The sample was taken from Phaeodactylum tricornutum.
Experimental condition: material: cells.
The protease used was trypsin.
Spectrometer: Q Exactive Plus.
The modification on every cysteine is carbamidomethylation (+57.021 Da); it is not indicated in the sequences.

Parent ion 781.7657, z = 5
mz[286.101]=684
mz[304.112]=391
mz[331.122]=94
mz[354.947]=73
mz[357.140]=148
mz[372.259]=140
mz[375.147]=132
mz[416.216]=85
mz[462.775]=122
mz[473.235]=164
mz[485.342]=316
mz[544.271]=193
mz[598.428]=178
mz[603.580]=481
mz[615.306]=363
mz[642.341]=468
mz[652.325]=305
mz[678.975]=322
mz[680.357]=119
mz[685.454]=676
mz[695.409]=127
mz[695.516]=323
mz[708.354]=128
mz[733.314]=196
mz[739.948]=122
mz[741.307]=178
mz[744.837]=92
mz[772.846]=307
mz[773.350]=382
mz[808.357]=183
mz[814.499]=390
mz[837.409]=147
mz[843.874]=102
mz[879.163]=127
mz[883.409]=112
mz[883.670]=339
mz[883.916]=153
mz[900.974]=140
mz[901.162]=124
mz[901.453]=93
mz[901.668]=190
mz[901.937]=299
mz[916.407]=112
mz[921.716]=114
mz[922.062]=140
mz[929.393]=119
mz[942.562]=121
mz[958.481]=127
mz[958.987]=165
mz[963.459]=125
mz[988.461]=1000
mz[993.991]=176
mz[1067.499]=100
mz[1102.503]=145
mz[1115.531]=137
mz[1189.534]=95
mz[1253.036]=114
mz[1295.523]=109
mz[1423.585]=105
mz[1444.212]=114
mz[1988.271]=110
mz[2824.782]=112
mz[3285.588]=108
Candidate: SSEAGEGADSKPKEETGEEADASKEQDEAQESIIKPK
Conf.: 0.90
Calculated monoisotopic mass: 3903.7981 Da
Error: -1.5 ppm
Cleavages seen: 13 of 36
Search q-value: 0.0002
Species: Phaeodactylum tricornutum
Precursor neutral mass: 3903.792 Da
Residues whose order the peaks leave open: S1-E3, G5-E6, G7-E19, A22-D27, E28-A29, K35-K37
Ions assigned:
286.101 b3-H2O
304.112 b3
331.122 internal GADS
357.140 b4-H2O
372.259 y3
375.147 b4
462.775 y8-H2O^2+
473.235 internal SKEQ
485.342 y4
598.428 y5
685.454 y6
814.499 y7
900.974 y16^2+
921.716 b27^3+
942.562 y8
958.481 y17^2+
958.987 y17^2+ M+1
993.991 y18^2+
1115.531 y31^3+